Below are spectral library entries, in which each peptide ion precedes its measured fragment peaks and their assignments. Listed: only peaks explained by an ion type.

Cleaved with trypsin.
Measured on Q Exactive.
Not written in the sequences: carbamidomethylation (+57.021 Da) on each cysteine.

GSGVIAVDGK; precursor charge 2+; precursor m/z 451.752
117.066: 9 [a2+]
129.103: 100 [y1-H2O+]
130.087: 21 [y1-NH3+]
147.113: 26 [y1+]
184.072: 9 [b3-H2O+]
204.135: 17 [y2+]
319.162: 16 [y3+]
489.269: 16 [y5+]
602.346: 16 [y6+]
Estimated confidence: near certain

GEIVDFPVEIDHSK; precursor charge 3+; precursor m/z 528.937
102.056: 16 [immonium E]
110.072: 22 [immonium H]
120.081: 100 [immonium F]
129.103: 22 [y1-H2O+]
130.086: 9 [y1-NH3+]
147.113: 14 [y1+]
159.076: 18 [a2+]
169.134: 18 [internal-PV-CO]
177.102: 5 [y3-H2O++]
185.166: 11 [internal-IV-CO]
187.071: 23 [b2+]
197.129: 14 [internal-PV]
213.160: 7 [internal-IV]
215.102: 7 [internal-VD]
235.108: 12 [y4-NH3++]
253.093: 6 [internal-DH]
300.156: 8 [b3+]
371.203: 8 [y3+]
486.233: 9 [y4+]
554.279: 4 [internal-PVEID]
599.318: 4 [y5+]
728.356: 12 [y6+]
827.423: 6 [y7+]
924.470: 31 [y8+]
Estimated confidence: near certain

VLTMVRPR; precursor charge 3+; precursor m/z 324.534
104.053: 11 [immonium M]
112.087: 14 [immonium R-NH3]
175.119: 19 [y1+]
185.165: 27 [a2+]
187.145: 10 [internal-LT-CO]
205.101: 23 [internal-TM-CO]
215.140: 6 [internal-LT]
233.096: 10 [internal-TM]
255.145: 13 [y2-NH3+]
272.172: 24 [y2+]
411.247: 11 [y3-NH3+]
510.316: 46 [y4-NH3+]
527.343: 12 [y4+]
641.355: 26 [y5-NH3+]
658.385: 23 [y5+]
742.404: 21 [y6-NH3+]
759.429: 100 [y6+]
854.505: 14 [y7-H2O+]
872.515: 61 [y7+]
Estimated confidence: near certain

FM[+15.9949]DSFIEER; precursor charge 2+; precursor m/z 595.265
102.055: 3 [immonium E]
120.081: 100 [immonium F]
158.092: 8 [y1-NH3+]
175.119: 22 [y1+]
231.114: 13 [b2-CH4SO+]
263.068: 3 [internal-M[+15.9949]D]
287.134: 2 [y2-NH3+]
295.112: 5 [b2+]
304.161: 23 [y2+]
332.124: 6 [internal-DSF-H2O]
350.135: 4 [internal-DSF]
433.204: 10 [y3+]
479.161: 2 [b4-H2O+]
546.290: 15 [y4+]
563.264: 3 [prec-CH4SO++]
693.361: 13 [y5+]
780.388: 41 [y6+]
877.401: 4 [y7-H2O+]
895.418: 52 [y7+]
Estimated confidence: near certain

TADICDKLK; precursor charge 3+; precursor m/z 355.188
129.103: 100 [y1-H2O+]
130.087: 23 [y1-NH3+]
133.043: 21 [immonium C(cam)]
145.097: 50 [a2+]
147.113: 28 [y1+]
173.093: 6 [b2+]
242.187: 5 [y2-H2O+]
260.197: 11 [y2+]
357.213: 4 [internal-DKL]
388.293: 11 [y3+]
388.720: 4 [y6++]
404.159: 15 [internal-CDK]
503.319: 9 [y4+]
517.245: 20 [internal-ICDK]
663.350: 43 [y5+]
776.429: 4 [y6+]
Estimated confidence: near certain